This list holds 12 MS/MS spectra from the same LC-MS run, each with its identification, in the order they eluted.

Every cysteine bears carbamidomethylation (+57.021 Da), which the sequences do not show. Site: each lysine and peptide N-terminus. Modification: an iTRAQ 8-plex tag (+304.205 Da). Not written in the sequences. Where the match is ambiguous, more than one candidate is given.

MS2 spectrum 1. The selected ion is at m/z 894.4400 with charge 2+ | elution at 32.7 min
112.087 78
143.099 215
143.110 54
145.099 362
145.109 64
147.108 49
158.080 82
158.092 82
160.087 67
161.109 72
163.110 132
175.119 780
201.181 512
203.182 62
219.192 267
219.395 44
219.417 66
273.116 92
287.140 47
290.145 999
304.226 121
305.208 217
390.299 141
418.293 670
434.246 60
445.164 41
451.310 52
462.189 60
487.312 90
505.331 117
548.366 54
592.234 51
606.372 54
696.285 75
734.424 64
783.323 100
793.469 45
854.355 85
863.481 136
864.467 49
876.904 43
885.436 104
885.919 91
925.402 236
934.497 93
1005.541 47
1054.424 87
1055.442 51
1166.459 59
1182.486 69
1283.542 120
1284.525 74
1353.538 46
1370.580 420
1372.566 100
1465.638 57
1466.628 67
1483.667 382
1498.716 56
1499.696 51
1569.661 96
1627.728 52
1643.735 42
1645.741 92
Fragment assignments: y1 175.12 | y2 290.15 | y4 462.19 | y6 696.29 | y7 783.32 | y8 854.36 | y9 925.40 | y10 1054.42 | y11 1182.49 | y12 1283.54 | y13 1370.58 | b1 418.29 | b2 505.33 | b3 606.37 | b4 734.42 | b5 863.48 | b6 934.50 | b7 1005.54 | b12 1498.72 | y1-NH3 158.09 | y2-NH3 273.12 | y4-NH3 445.16 | y5-NH3 592.23 | y13-NH3 1353.54 | b2-H2O 487.31 | a1 390.30 | precursor-H2O²⁺ 885.44 | precursor-NH3²⁺ 885.92 | imm(R-NH3) 112.09 | tag ion 305.21
Sequence: LSTQEAASSFGDDR
Probability correct: 0.99
Lower-ranked matches: none found
PTMs: only the fixed ones | Elemental formula: C67[13C]7H118N21[15N]O29 | Calculated monoisotopic mass: 1786.8640 Da | Cleavages seen: 11 of 13 | Neutral mass: 1786.865 Da

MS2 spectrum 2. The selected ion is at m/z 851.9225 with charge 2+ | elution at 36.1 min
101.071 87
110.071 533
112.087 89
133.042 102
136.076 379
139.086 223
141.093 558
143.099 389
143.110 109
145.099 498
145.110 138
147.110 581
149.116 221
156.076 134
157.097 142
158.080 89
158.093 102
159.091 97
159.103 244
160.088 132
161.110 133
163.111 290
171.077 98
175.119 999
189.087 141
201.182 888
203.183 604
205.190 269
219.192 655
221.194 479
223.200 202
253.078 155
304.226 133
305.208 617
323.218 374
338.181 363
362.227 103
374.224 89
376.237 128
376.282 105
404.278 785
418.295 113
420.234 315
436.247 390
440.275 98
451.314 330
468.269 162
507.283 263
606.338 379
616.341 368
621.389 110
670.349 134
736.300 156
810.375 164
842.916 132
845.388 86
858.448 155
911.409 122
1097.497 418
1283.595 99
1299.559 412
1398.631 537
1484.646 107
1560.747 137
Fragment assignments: y1 175.12 | y7 810.38 | y8 911.41 | y9 1097.50 | y11 1299.56 | b1 404.28 | b3 606.34 | y1-NH3 158.09 | a1 376.28 | precursor-H2O²⁺ 842.92 | imm(Q) 101.07 | imm(R-NH3) 112.09 | imm(Y) 136.08 | imm(W) 159.09
Sequence: VSDWTGATYQDR
Probability correct: 0.90
Lower-ranked matches: none found
PTMs: only the fixed ones | Elemental formula: C67[13C]7H111N20[15N]O25 | Calculated monoisotopic mass: 1701.8265 Da | Cleavages seen: 5 of 11 | Neutral mass: 1701.830 Da

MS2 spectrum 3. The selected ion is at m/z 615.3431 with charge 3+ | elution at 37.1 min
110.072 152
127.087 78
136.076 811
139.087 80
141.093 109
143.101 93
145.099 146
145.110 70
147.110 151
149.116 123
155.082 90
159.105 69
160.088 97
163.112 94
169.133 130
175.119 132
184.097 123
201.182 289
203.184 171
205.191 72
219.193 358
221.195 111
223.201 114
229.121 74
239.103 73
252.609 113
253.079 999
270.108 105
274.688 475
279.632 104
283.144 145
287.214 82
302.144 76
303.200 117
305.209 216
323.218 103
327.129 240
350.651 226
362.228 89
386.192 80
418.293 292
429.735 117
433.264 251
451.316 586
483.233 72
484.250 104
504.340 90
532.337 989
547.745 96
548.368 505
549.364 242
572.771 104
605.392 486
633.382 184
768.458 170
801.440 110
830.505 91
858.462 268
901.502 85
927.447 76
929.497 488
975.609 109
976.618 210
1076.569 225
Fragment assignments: y1 451.32 | y2 548.37 | y2²⁺ 274.69 | y3 605.39 | y3²⁺ 303.20 | y4 768.46 | b1 418.29 | b2 532.34 | b5 801.44 | b6 858.46 | b7 929.50 | b8 1076.57 | a2 504.34 | a7 901.50 | PG-CO internal 127.09 | PG internal 155.08 | PGD internal 270.11 | PGDG internal 327.13 | imm(Y) 136.08
Sequence: LNPGDGAFYGPK
Probability correct: 0.99
Lower-ranked matches: none found
PTMs: only the fixed ones | Elemental formula: C71[13C]14H130N20[15N]2O23 | Calculated monoisotopic mass: 1843.0090 Da | Cleavages seen: 9 of 11 | Neutral mass: 1843.007 Da

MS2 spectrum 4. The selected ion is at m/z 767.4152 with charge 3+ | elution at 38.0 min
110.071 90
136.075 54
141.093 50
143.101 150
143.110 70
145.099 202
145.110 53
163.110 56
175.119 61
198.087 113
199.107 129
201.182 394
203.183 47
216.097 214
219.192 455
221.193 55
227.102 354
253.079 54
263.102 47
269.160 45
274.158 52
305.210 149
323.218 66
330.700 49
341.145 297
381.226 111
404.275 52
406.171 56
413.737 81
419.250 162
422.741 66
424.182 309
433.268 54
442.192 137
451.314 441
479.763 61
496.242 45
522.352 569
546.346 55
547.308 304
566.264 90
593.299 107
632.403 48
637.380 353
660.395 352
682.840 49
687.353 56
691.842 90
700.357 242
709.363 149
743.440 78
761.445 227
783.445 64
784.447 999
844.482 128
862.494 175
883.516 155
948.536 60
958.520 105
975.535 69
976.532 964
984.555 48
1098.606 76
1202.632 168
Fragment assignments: y1 451.31 | y2 522.35 | y3 637.38 | y4 784.45 | y5 883.52 | y6 984.56 | y7 1098.61 | b1 419.25 | b2 547.31 | b3 660.40 | b4 761.45 | b5 862.49 | b6 976.53 | b8 1202.63 | b4-H2O 743.44 | b5-H2O 844.48 | b6-H2O 958.52 | a3 632.40 | a6 948.54 | TN-H2O internal 198.09 | PE-CO internal 199.11 | TN internal 216.10 | PE internal 227.10 | FD internal 263.10 | NPE internal 341.15 | TNPE internal 442.19 | tag ion 305.21
Sequence: NQLTTNPENTVFDAK
Probability correct: 0.99
Lower-ranked matches: none found
PTMs: only the fixed ones | Elemental formula: C86[13C]14H162N26[15N]2O33 | Calculated monoisotopic mass: 2299.2269 Da | Cleavages seen: 13 of 14 | Neutral mass: 2299.224 Da

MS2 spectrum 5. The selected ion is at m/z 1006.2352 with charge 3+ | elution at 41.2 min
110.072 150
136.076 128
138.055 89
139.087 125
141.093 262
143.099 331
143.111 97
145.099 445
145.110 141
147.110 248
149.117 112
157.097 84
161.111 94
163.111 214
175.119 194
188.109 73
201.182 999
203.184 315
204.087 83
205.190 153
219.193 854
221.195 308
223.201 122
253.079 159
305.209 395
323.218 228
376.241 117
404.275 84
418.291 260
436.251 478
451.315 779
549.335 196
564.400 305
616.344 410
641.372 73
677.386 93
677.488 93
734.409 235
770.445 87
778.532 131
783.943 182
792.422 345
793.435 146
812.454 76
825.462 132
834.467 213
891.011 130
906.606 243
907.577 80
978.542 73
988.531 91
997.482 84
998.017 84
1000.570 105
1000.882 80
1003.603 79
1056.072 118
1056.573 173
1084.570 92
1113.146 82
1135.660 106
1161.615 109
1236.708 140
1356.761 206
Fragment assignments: y1 451.32 | y2 564.40 | y3 677.49 | y4 778.53 | y6 906.61 | y8 1135.66 | y9 1236.71 | y16²⁺ 1113.15 | b1 436.25 | b2 549.34 | b3 677.39 | b4 792.42 | b6²⁺ 641.37 | b8²⁺ 734.41 | b9²⁺ 783.94 | b10²⁺ 834.47 | b11²⁺ 891.01 | b14²⁺ 1056.07 | b15²⁺ 1084.57 | y7-H2O 1003.60 | b10-H2O²⁺ 825.46 | b17-H2O²⁺ 1161.62 | precursor-NH3³⁺ 1000.57 | b14²⁺ 13C 1056.57
Sequence: MIQDGKGEVTITNDGATILK
Probability correct: 0.99
Lower-ranked matches: none found
PTMs: only the fixed ones | Elemental formula: C110[13C]21H226N33[15N]3O41S | Calculated monoisotopic mass: 3015.7042 Da | Cleavages seen: 16 of 19 | Neutral mass: 3015.684 Da

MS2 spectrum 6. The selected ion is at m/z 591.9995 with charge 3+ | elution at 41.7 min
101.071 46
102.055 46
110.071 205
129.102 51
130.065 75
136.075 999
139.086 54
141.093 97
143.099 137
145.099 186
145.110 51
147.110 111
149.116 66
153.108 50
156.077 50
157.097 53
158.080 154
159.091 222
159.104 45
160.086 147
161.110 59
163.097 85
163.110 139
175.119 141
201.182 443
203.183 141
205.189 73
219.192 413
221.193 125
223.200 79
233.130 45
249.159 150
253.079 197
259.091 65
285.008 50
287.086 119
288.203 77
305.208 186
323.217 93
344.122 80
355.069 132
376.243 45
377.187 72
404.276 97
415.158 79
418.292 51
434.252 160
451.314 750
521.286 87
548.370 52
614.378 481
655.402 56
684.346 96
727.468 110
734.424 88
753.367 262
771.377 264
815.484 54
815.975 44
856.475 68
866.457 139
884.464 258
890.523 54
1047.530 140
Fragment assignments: y1 451.31 | y2 614.38 | y3 727.47 | y4 890.52 | b1 434.25 | b2 521.29 | b3 684.35 | b4 771.38 | b5 884.46 | b6 1047.53 | b4-H2O 753.37 | b5-H2O 866.46 | imm(E) 102.06 | imm(Y) 136.08
Sequence: ESYSIYIYK
Probability correct: 0.99
Lower-ranked matches: none found
PTMs: only the fixed ones | Elemental formula: C70[13C]14H128N16[15N]2O23 | Calculated monoisotopic mass: 1772.9810 Da | Cleavages seen: 8 of 8 | Neutral mass: 1772.977 Da

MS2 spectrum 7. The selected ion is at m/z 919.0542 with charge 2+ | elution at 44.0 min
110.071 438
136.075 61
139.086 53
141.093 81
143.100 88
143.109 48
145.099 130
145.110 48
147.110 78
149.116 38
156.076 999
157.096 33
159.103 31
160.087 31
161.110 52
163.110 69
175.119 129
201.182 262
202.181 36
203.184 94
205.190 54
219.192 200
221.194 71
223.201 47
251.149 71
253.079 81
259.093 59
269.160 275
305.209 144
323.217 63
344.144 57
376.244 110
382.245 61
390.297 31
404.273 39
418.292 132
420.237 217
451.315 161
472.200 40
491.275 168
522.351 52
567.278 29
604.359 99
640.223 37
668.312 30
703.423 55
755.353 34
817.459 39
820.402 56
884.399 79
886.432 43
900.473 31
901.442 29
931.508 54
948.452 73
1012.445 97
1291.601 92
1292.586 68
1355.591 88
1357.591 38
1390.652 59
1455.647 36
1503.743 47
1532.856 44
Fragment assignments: y1 451.32 | y2 522.35 | b1 376.24 | b2 491.28 | b3 604.36 | b4 703.42 | b5 817.46 | b6 931.51 | tag ion 305.21
Sequence: ADLVNNLGTIAK
Probability correct: 0.90
Lower-ranked matches: none found
PTMs: only the fixed ones | Elemental formula: C67[13C]14H141N21[15N]2O24 | Calculated monoisotopic mass: 1836.0930 Da | Cleavages seen: 8 of 11 | Neutral mass: 1836.094 Da

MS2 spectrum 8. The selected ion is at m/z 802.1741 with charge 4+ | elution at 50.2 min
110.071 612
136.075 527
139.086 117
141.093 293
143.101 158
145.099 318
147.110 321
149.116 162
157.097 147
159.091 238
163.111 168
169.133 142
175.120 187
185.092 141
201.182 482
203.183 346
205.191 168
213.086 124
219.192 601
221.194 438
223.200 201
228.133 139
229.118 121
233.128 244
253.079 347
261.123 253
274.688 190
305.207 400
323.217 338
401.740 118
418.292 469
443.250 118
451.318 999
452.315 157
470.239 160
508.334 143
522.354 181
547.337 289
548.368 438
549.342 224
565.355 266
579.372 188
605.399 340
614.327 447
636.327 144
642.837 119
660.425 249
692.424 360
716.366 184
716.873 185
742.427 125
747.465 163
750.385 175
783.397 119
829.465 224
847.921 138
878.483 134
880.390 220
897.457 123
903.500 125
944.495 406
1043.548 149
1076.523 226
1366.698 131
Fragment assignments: y1 451.32 | y2 548.37 | y2²⁺ 274.69 | y3 605.40 | y4 692.42 | y6 878.48 | y11²⁺ 750.39 | b1 418.29 | b2 547.34 | b3 660.43 | b4 747.47 | b10 1366.70 | b6-H2O 903.50 | imm(Y) 136.08
Sequence: IELSSSTQTDINLPYLTM[Oxidation]DASGPK
Probability correct: 0.90
Lower-ranked matches: none found
PTMs: oxidation on M18 | Elemental formula: C125[13C]14H229N33[15N]2O48S | Calculated monoisotopic mass: 3204.6685 Da | Cleavages seen: 11 of 23 | Neutral mass: 3204.667 Da

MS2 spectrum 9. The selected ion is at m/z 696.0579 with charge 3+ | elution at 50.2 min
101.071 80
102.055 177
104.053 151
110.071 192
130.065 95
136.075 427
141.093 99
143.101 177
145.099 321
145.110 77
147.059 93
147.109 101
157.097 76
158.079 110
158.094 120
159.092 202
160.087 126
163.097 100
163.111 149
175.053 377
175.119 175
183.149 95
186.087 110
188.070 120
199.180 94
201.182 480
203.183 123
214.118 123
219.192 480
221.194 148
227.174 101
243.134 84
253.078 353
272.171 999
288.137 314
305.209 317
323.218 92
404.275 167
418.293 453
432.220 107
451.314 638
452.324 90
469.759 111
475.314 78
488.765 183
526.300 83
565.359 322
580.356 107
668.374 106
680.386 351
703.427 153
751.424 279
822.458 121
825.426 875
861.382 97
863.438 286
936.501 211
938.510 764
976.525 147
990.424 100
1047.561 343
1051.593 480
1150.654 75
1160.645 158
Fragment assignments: y1 451.31 | y2 565.36 | y3 680.39 | y4 751.42 | y5 822.46 | y6 936.50 | b1 418.29 | b4 825.43 | b5 938.51 | b6 1051.59 | b7 1150.65 | imm(E) 102.06 | imm(Y) 136.08 | tag ion 305.21
Sequence: IYDEILVNAADNK
Probability correct: 0.99
Lower-ranked matches: none found
PTMs: only the fixed ones | Elemental formula: C79[13C]14H152N22[15N]2O29 | Calculated monoisotopic mass: 2085.1567 Da | Cleavages seen: 10 of 12 | Neutral mass: 2085.152 Da

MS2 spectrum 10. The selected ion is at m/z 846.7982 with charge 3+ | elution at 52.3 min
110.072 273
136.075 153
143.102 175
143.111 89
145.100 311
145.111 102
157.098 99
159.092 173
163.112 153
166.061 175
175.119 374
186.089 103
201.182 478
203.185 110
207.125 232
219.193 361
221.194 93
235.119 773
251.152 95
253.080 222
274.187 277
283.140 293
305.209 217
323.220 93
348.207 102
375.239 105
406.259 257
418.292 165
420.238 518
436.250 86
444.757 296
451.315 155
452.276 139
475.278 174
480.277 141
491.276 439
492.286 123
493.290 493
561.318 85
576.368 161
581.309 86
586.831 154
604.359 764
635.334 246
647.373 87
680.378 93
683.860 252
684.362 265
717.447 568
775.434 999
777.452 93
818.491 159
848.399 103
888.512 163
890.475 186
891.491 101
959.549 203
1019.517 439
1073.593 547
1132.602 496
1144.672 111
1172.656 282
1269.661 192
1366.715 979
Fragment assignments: y1 175.12 | y3 375.24 | y4 561.32 | y7 890.48 | y8 1019.52 | y9 1132.60 | y10 1269.66 | y10²⁺ 635.33 | y11 1366.72 | y11²⁺ 683.86 | b1 406.26 | b2 493.29 | b4 647.37 | b5 775.43 | b6 888.51 | b7 959.55 | b8 1073.59 | b9 1172.66 | b2-H2O 475.28 | a9 1144.67 | GQ internal 186.09 | PH-CO internal 207.13 | PH internal 235.12 | HI internal 251.15 | PGQ internal 283.14 | PHI internal 348.21 | PGQLAN internal 581.31 | imm(H) 110.07 | imm(W) 159.09 | y11²⁺ 13C 684.36
Sequence: TSPGQLANVPHIEDTLWSIR
Probability correct: 0.90
Lower-ranked matches: none found
PTMs: only the fixed ones | Elemental formula: C106[13C]7H180N31[15N]O34 | Calculated monoisotopic mass: 2537.3545 Da | Cleavages seen: 15 of 19 | Neutral mass: 2537.373 Da

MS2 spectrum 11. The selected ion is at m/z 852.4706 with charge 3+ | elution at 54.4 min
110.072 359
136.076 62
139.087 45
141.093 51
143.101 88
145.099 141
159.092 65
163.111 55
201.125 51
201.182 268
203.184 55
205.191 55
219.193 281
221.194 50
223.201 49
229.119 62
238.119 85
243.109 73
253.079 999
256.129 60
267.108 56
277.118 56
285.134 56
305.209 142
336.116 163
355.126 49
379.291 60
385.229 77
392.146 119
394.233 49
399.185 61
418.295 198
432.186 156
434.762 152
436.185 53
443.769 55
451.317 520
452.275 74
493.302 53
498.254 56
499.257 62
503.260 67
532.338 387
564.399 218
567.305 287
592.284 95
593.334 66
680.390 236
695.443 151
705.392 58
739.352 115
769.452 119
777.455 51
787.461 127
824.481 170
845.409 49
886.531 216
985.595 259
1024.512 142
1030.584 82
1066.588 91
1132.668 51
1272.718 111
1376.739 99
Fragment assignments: y1 451.32 | y2 564.40 | y3 695.44 | y4 824.48 | y6 1066.59 | b1 418.30 | b2 532.34 | b5 787.46 | b6 886.53 | b7 985.60 | b8 1132.67 | b10 1376.74 | b5-H2O 769.45 | PGT-H2O internal 238.12 | PGT internal 256.13 | FED internal 392.15 | tag ion 305.21
Sequence: LNPGTVVFEDINQEMIK
Probability correct: 0.99
Lower-ranked matches: none found
PTMs: only the fixed ones | Elemental formula: C100[13C]14H187N27[15N]2O34S | Calculated monoisotopic mass: 2554.3926 Da | Cleavages seen: 12 of 16 | Neutral mass: 2554.390 Da

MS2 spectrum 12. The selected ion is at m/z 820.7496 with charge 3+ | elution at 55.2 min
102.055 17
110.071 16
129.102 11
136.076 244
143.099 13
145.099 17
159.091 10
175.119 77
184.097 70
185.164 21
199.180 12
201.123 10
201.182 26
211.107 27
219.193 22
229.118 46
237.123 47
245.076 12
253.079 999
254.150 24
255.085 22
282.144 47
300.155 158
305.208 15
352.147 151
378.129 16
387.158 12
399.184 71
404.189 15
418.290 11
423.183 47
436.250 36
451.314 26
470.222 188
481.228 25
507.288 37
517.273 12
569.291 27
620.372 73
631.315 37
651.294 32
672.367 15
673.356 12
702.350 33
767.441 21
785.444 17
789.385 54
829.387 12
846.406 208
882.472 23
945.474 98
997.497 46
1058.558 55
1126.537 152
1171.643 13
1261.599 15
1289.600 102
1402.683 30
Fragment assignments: y1 175.12 | y3 404.19 | y4 517.27 | y5 631.32 | y6 702.35 | y7 789.39 | y8 846.41 | y9 945.47 | y10 1058.56 | y11 1171.64 | b1 436.25 | b2 507.29 | b3 620.37 | b4 767.44 | b5 882.47 | b6 997.50 | b7 1126.54 | b8 1289.60 | b9 1402.68 | y3-NH3 387.16 | y8-NH3 829.39 | a8 1261.60 | FDD internal 378.13 | imm(E) 102.06 | imm(Y) 136.08
Sequence: MAIFDDEYIIVGSANINDR
Probability correct: 0.99
Lower-ranked matches: none found
PTMs: only the fixed ones | Elemental formula: C101[13C]7H170N27[15N]O35S | Calculated monoisotopic mass: 2459.2309 Da | Cleavages seen: 17 of 18 | Neutral mass: 2459.227 Da

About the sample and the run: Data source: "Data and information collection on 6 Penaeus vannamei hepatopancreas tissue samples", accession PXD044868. In terms of species, the sample is from Penaeus vannamei. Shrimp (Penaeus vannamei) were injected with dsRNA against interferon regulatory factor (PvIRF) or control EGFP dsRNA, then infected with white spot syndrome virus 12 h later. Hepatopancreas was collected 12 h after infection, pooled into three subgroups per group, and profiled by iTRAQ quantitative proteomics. Recorded for this sample: material: hepatopancreas; treatment: white spot syndrome virus infection; time: 12 h post infection. Protein digestion was performed with trypsin. Measurements were performed with Q Exactive HF as the instrument.